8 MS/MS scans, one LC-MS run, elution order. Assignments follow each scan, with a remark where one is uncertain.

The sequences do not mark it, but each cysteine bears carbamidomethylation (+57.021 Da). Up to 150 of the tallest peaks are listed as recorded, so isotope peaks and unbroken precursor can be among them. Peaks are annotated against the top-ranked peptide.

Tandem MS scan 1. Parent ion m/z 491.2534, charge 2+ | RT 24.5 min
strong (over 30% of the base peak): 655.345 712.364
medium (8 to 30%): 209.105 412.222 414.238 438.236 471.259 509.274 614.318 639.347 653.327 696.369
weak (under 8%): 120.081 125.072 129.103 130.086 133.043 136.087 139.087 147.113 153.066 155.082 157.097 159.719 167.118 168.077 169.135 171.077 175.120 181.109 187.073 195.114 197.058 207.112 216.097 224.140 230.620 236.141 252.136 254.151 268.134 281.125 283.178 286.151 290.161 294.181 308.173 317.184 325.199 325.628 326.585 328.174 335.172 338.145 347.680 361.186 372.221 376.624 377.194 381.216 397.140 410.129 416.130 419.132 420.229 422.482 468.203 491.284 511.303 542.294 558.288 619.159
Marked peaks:
m/z 147.113: y(1) +K
m/z 317.184: y(3) +P(+15.99)G
m/z 414.238: y(4) +P
m/z 471.259: y(5) +G
m/z 558.288: y(6) +S
m/z 655.345: y(7) +P
m/z 328.174: y(7) 2+
m/z 712.364: y(8) +G
m/z 171.077: b(2) +GP(+15.99)
m/z 129.103: y(1)-H2O
m/z 130.086: y(1)-NH3
m/z 347.680: y(8)-H2O 2+
m/z 153.066: b(2)-H2O
m/z 252.136: b(3)-H2O
m/z 155.082: internal GP
m/z 157.097: internal VG
m/z 254.151: internal VGP
Peptide: GP(+15.99)VGPSGPP(+15.99)GK - uncertain

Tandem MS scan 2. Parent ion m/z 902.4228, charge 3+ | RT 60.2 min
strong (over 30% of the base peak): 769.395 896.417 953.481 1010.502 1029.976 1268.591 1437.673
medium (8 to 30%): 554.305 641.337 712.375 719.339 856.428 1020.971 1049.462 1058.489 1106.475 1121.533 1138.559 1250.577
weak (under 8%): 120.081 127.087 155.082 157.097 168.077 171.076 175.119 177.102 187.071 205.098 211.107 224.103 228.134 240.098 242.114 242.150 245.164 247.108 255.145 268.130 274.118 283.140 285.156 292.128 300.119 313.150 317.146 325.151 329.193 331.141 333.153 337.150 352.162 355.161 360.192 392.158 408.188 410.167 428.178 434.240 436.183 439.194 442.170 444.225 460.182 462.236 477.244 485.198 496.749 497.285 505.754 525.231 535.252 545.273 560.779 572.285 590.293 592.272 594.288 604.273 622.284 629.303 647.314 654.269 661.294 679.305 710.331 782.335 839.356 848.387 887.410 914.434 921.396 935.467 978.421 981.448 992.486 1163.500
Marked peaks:
m/z 175.119: y(1) +R
m/z 329.193: y(3) +GP
m/z 497.285: y(5) +PA
m/z 554.305: y(6) +G
m/z 641.337: y(7) +S
m/z 712.375: y(8) +A
m/z 769.395: y(9) +G
m/z 856.428: y(10) +S
m/z 953.481: y(11) +P
m/z 477.244: y(11) 2+
m/z 1010.502: y(12) +G
m/z 505.754: y(12) 2+
m/z 1138.559: y(13) +Q
m/z 1437.673: y(16) +P(+15.99)GE
m/z 719.339: y(16) 2+
m/z 896.417: y(20) 2+
m/z 981.448: y(22) 2+ +P(+15.99)G
m/z 1029.976: y(23) 2+ +P
m/z 1058.489: y(24) 2+ +G
m/z 205.098: b(2) +GF
m/z 292.128: b(3) +S
m/z 462.236: b(5) +GL
m/z 590.293: b(6) +Q
m/z 647.314: b(7) +G
m/z 914.434: b(10) +PP(+15.99)G
m/z 1268.591: b(14)
m/z 255.145: y(2)-NH3
m/z 935.467: y(11)-H2O
m/z 992.486: y(12)-H2O
m/z 496.749: y(12)-H2O 2+
m/z 1121.533: y(13)-NH3
m/z 560.779: y(13)-H2O 2+
m/z 710.331: y(16)-H2O 2+
m/z 887.410: y(20)-H2O 2+
m/z 1020.971: y(23)-H2O 2+
m/z 274.118: b(3)-H2O
m/z 331.141: b(4)-H2O
m/z 444.225: b(5)-H2O
m/z 572.285: b(6)-H2O
m/z 629.303: b(7)-H2O
m/z 1250.577: b(14)-H2O
m/z 177.102: a(2)
m/z 434.240: a(5)
m/z 127.087: internal GP-CO
m/z 155.082: internal GP
m/z 171.076: internal P(+15.99)G
m/z 187.071: internal GE
m/z 211.107: internal PP(+15.99)
m/z 224.103: internal GPS-H2O
m/z 242.114: internal GPS
m/z 242.150: internal LQ
m/z 268.130: internal GPP(+15.99)
m/z 283.140: internal QGP
m/z 300.119: internal P(+15.99)GE
m/z 313.150: internal PSGA
m/z 325.151: internal GPP(+15.99)G
m/z 355.161: internal PP(+15.99)GS
m/z 428.178: internal P(+15.99)GEQ
m/z 485.198: internal P(+15.99)GEQG
m/z 525.231: internal P(+15.99)GPP(+15.99)GS
m/z 535.252: internal PP(+15.99)GPP(+15.99)G
m/z 120.081: immonium F
Peptide: GFSGLQGPP(+15.99)GPP(+15.99)GSP(+15.99)GEQGPSGASGPAGPR - favoured

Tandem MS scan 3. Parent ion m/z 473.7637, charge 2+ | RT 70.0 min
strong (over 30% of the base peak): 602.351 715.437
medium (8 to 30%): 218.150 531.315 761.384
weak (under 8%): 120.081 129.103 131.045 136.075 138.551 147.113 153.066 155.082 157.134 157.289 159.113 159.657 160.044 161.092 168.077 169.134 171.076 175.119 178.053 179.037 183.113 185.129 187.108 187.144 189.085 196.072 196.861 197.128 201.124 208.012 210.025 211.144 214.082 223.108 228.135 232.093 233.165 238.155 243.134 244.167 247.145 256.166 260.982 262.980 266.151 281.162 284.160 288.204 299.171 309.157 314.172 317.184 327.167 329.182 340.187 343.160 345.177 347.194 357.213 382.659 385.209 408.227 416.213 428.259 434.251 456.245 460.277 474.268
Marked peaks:
m/z 147.113: y(1) +K
m/z 218.150: y(2) +A
m/z 347.194: y(3) +E
m/z 460.277: y(4) +L
m/z 531.315: y(5) +A
m/z 602.351: y(6) +A
m/z 715.437: y(7) +I
m/z 131.045: b(1) +(+43.01)-S
m/z 232.093: b(2) +T
m/z 345.177: b(3) +I
m/z 416.213: b(4) +A
m/z 129.103: y(1)-H2O
m/z 201.124: y(2)-NH3
m/z 329.182: y(3)-H2O
m/z 214.082: b(2)-H2O
m/z 327.167: b(3)-H2O
m/z 317.184: a(3)
m/z 157.134: internal IA-CO
m/z 185.129: internal IA
m/z 243.134: internal LE
m/z 256.166: internal IAA
m/z 314.172: internal ALE
m/z 357.213: internal TIAA
m/z 385.209: internal AALE
Peptide: (+43.01)-STIAALEAK - probable
Matched intensity: 75%
Bonds covered: 8 of 8
Residues whose order the peaks leave open: none

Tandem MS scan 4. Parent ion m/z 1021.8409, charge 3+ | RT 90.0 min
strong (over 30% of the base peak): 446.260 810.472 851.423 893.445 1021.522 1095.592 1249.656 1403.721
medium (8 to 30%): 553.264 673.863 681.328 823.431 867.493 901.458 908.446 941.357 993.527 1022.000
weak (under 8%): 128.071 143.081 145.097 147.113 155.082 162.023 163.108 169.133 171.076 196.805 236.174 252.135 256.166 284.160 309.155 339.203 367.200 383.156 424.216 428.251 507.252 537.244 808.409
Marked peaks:
m/z 147.113: y(1) +K
m/z 810.472: y(8)
m/z 867.493: y(9) +G
m/z 1095.592: y(11) +PM
m/z 1249.656: y(13) +PG
m/z 673.863: y(14) 2+ +P
m/z 1403.721: y(15) +G
m/z 808.409: y(17) 2+ +PD
m/z 893.445: y(19) 2+ +P(+15.99)G
m/z 284.160: b(3) +GIP(+15.99)
m/z 851.423: b(9)
m/z 908.446: b(10) +G
m/z 256.166: a(3)
m/z 823.431: a(9)
m/z 143.081: internal P(+15.99)G-CO
m/z 155.082: internal GP
m/z 171.076: internal P(+15.99)G
m/z 252.135: internal GPP
m/z 309.155: internal GPPG
m/z 367.200: internal P(+15.99)GPV
m/z 383.156: internal P(+15.99)GPD
m/z 424.216: internal P(+15.99)GPVG
m/z 553.264: internal P(+15.99)GPVGE
Peptide: GIP(+15.99)GPVGEQGLP(+15.99)GSP(+15.99)GPDGPPGPMGPP(+15.99)GLP(+15.99)GLK - outside chance

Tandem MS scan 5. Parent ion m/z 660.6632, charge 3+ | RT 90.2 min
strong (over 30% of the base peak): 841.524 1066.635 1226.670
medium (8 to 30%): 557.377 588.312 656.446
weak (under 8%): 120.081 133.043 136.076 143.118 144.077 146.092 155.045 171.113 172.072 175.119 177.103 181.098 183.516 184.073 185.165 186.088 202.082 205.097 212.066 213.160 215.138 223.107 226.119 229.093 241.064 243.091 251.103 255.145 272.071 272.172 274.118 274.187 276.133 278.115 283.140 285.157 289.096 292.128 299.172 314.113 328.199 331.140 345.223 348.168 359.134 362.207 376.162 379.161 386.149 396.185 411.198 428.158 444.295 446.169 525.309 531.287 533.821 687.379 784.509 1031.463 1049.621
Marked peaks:
m/z 175.119: y(1) +R
m/z 274.187: y(2) +V
m/z 345.223: y(3) +A
m/z 444.295: y(4) +V
m/z 557.377: y(5) +I
m/z 656.446: y(6) +V
m/z 784.509: y(7) +Q
m/z 841.524: y(8) +G
m/z 1066.635: y(10) +PQ
m/z 533.821: y(10) 2+
m/z 1226.670: y(11) +C
m/z 172.072: b(1) +(+43.01)-Q
m/z 229.093: b(2) +G
m/z 376.162: b(3) +F
m/z 328.199: y(3)-NH3
m/z 525.309: y(10)-NH3 2+
m/z 212.066: b(2)-NH3
m/z 359.134: b(3)-NH3
m/z 446.169: b(4)-NH3
m/z 144.077: a(1)
m/z 348.168: a(3)
m/z 143.118: internal VA-CO
m/z 171.113: internal VA
m/z 177.103: internal GF-CO
m/z 185.165: internal VI-CO
m/z 186.088: internal QG
m/z 205.097: internal GF
m/z 213.160: internal VI
m/z 223.107: internal SY-CO
m/z 226.119: internal PQ
m/z 251.103: internal SY
m/z 283.140: internal PQG
m/z 285.157: internal GQV
m/z 289.096: internal QC
m/z 292.128: internal YQ
m/z 379.161: internal SYQ
m/z 386.149: internal QCP
m/z 411.198: internal PQGQ
m/z 120.081: immonium F
m/z 133.043: immonium C(cam)
m/z 136.076: immonium Y
Peptide: (+43.01)-QGFSYQCPQGQVIVAVR - probable
Matched intensity: 82%
Bonds covered: 13 of 16
Residues whose order the peaks leave open: S4-Q6, P8-Q9

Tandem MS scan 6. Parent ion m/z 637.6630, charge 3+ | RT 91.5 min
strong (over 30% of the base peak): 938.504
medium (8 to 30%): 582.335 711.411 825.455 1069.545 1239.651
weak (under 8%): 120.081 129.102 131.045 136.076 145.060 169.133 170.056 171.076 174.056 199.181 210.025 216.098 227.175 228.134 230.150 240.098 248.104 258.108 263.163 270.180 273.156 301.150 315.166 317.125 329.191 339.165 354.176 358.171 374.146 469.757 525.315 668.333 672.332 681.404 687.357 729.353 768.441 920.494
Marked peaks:
m/z 329.191: y(3) +GPR
m/z 525.315: y(5) +PV
m/z 263.163: y(5) 2+
m/z 582.335: y(6) +G
m/z 681.404: y(7) +V
m/z 768.441: y(8) +S
m/z 825.455: y(9) +G
m/z 938.504: y(10) +P(+15.99)
m/z 469.757: y(10) 2+
m/z 1069.545: y(11) +M
m/z 1239.651: y(13) +GL
m/z 131.045: b(1) +(+43.01)-S
m/z 301.150: b(3) +GL
m/z 358.171: b(4) +G
m/z 672.332: b(7) +SQV
m/z 729.353: b(8) +G
m/z 920.494: y(10)-H2O
m/z 170.056: b(2)-H2O
m/z 273.156: a(3)
m/z 145.060: internal GS
m/z 171.076: internal P(+15.99)G
m/z 216.098: internal SQ
m/z 228.134: internal QV
m/z 240.098: internal P(+15.99)GS-H2O
m/z 258.108: internal P(+15.99)GS
m/z 270.180: internal VGL
m/z 315.166: internal SQV
Peptide: (+43.01)-SGLGSQVGLMP(+15.99)GSVGPVGPR - probable
Matched intensity: 91%
Bonds covered: 13 of 19
Residues whose order the peaks leave open: G2-L3, S5-V7, P16-V17, G18-R20

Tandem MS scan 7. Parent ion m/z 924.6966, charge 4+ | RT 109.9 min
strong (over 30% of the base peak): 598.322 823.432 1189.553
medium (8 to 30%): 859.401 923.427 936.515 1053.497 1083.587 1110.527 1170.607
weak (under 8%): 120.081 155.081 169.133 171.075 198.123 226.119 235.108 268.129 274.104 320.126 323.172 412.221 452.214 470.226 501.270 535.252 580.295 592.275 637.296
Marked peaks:
m/z 501.270: y(4)
m/z 598.322: y(5) +P
m/z 823.432: y(7) +PQ
m/z 412.221: y(7) 2+
m/z 936.515: y(8) +L
m/z 1083.587: y(9) +F
m/z 1170.607: y(10) +S
m/z 274.104: b(3) +TGD
m/z 1189.553: b(14)
m/z 637.296: b(8)-H2O
m/z 155.081: internal GP
m/z 171.075: internal GP(+15.99)
m/z 198.123: internal PQ-CO
m/z 226.119: internal PQ
m/z 235.108: internal FS
m/z 268.129: internal P(+15.99)GP
m/z 320.126: internal GFD
m/z 323.172: internal PQP
m/z 452.214: internal PPQE
m/z 535.252: internal P(+15.99)P(+15.99)GPPG
m/z 120.081: immonium F
Peptide: TGDAGPVGP(+15.99)P(+15.99)GPPGP(+15.99)PGPPGPPSAGFDFSFLPQPPQEK - outside chance or TGDAGPVGP(+15.99)PGPP(+15.99)GP(+15.99)PGPPGPPSAGFDFSFLPQPPQEK - outside chance
Positional isomers that this scan does not fully resolve.

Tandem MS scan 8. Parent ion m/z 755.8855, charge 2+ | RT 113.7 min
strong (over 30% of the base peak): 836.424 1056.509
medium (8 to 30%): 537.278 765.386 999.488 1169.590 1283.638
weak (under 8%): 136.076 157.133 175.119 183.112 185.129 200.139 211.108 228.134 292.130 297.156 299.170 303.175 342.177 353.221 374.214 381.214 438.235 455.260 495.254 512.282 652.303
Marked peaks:
m/z 175.119: y(1) +R
m/z 303.175: y(2) +Q
m/z 374.214: y(3) +A
m/z 537.278: y(4) +Y
m/z 652.303: y(5) +D
m/z 765.386: y(6) +L
m/z 836.424: y(7) +A
m/z 999.488: y(8) +Y
m/z 1056.509: y(9) +G
m/z 1169.590: y(10) +L
m/z 1283.638: y(11) +N
m/z 228.134: b(2) +(+43.01)-AL
m/z 342.177: b(3) +N
m/z 455.260: b(4) +L
m/z 512.282: b(5) +G
m/z 438.235: b(4)-NH3
m/z 495.254: b(5)-NH3
m/z 200.139: a(2)
m/z 157.133: internal AL-CO
m/z 185.129: internal AL
m/z 292.130: internal GYA
m/z 136.076: immonium Y
Peptide: (+43.01)-ALNLGYALDYAQR - probable
Matched intensity: 99%
Bonds covered: 11 of 12
Residues whose order the peaks leave open: A1-L2

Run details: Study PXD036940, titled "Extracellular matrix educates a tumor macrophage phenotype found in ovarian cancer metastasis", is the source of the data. Organism(s): Homo sapiens. Experimental condition: clinical group: ovarian cancer metastasis; extract: ECM enrichment, urea solubilization, trypsin digest. Digestion protease: trypsin. Which instrument? Q Exactive.